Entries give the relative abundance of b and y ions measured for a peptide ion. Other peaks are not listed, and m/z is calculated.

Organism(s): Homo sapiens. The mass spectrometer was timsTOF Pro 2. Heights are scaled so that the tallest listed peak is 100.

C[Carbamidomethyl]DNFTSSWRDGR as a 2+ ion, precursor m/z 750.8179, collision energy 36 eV
232.1404/94 y2,
347.1674/63 y3,
537.1762/38 b4,
638.2239/100 b5,
689.3478/15 y5,
964.4595/17 y8,
1154.4684/35 b9,
1225.5708/15 y10,
1269.4954/78 b10

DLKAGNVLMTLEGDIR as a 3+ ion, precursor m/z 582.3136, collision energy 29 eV
288.2030/60 y2,
357.2133/12 b3,
403.2299/62 y3,
406.2372/77 b8(2+),
460.2514/43 y4,
522.2813/34 b10(2+),
589.2940/95 y5,
599.3148/45 b6,
698.3832/100 b7,
702.3781/43 y6,
803.4258/71 y7,
811.4672/49 b8,
934.4662/43 y8,
942.5077/41 b9,
1043.5554/13 b10

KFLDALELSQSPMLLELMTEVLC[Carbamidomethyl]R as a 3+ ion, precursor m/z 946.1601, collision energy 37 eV
335.1496/62 y2,
389.2547/12 b3,
448.2337/100 y3,
547.3021/26 y4,
676.3447/50 y5,
688.4028/33 b6,
730.8763/68 b13(2+),
777.3923/32 y6,
787.4183/84 b14(2+),
802.9141/74 y13(2+),
817.4454/27 b7,
843.9604/79 b15(2+),
908.4329/72 y7,
908.4817/74 b16(2+),
910.4594/12 y15(2+),
930.5295/30 b8,
965.0237/29 b17(2+),
1021.5169/66 y8,
1145.6201/60 b10,
1150.5594/13 y9,
1224.6128/26 y21(2+),
1232.6521/29 b11,
1263.6436/44 y10,
1376.7277/12 y11,
1460.7454/55 b13,
1604.8209/12 y13

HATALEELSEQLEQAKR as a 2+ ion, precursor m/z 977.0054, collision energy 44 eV
209.1033/66 b2,
381.1881/100 b4,
494.2722/89 b5,
623.3148/52 b6,
865.4414/52 b8,
952.4734/25 b9,
1088.5695/23 y9,
1572.8228/48 y13

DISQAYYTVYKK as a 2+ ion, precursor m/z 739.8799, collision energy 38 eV
229.1183/39 b2,
275.2078/39 y2,
438.2711/100 y3,
444.2089/60 b4,
515.2460/63 b5,
537.3395/72 y4,
638.3872/82 y5,
678.3093/18 b6,
801.4505/65 y6,
964.5139/40 y7,
1035.5509/88 y8,
1163.6095/74 y9,
1250.6416/61 y10

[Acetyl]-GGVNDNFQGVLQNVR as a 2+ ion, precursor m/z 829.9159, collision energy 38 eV
274.1874/45 y2,
388.2303/27 y3,
516.2889/70 y4,
629.3729/100 y5,
728.4413/18 y6,
785.4628/59 y7,
874.3690/40 b8,
913.5214/23 y8,
1060.5898/10 y9,
1174.6327/27 y10,
1289.6597/9 y11,
1403.7026/10 y12

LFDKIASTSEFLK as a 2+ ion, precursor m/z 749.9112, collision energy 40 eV
376.1867/56 b3,
407.2653/49 y3,
504.2816/100 b4,
536.3079/16 y4,
617.3657/100 b5,
688.4028/39 b6,
724.3876/72 y6,
811.4196/38 y7,
882.4567/75 y8,
995.5408/89 y9,
1123.6357/43 y10,
1239.6256/41 b11

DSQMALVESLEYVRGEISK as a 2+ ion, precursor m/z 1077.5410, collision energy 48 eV
331.1248/96 b3,
462.1653/100 b4,
533.2025/64 b5,
646.2865/55 b6,
689.3940/37 y6,
951.5258/39 y8,
1080.5684/16 y9,
1193.6525/18 y10,
1280.6844/36 y11,
1409.7271/69 y12

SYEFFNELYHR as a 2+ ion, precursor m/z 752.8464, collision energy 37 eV
251.1026/41 b2,
312.1779/53 y2,
380.1452/65 b3,
475.2412/64 y3,
527.2136/76 b4,
588.3253/29 y4,
674.2820/31 b5,
717.3679/13 y5,
831.4108/59 y6,
978.4792/99 y7,
1030.4517/15 b8,
1125.5476/100 y8,
1254.5902/73 y9

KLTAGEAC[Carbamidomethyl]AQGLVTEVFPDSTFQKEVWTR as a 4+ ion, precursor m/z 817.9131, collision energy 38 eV
343.2340/22 b3,
416.2051/89 b8(2+),
451.7237/29 b9(2+),
462.2459/15 y3,
471.2926/23 b5,
515.7529/37 b10(2+),
544.2637/67 b11(2+),
561.3143/9 y4,
600.3351/18 b6,
600.8057/100 b12(2+),
641.3329/15 y10(2+),
650.3399/15 b13(2+),
671.3723/7 b7,
690.3569/30 y5,
700.8638/18 b14(2+),
747.3728/54 y12(2+),
818.4519/15 y6,
820.9070/7 y13(2+),
831.4029/17 b8,
870.4412/50 y14(2+),
888.4535/38 b17(2+),
902.4400/8 b9,
934.9625/36 y15(2+),
946.5105/8 y7,
985.4863/47 y16(2+),
994.4933/47 b19(2+),
1030.4987/9 b10,
1035.0205/57 y17(2+),
1087.5200/38 b11,
1088.5332/10 b21(2+),
1091.5626/29 y18(2+),
1093.5789/27 y8,
1184.1027/15 y20(2+),
1200.6041/21 b12,
1281.6586/9 y10,
1299.6726/8 b13,
1396.6855/26 y11,
1493.7383/15 y12,
1640.8068/7 y13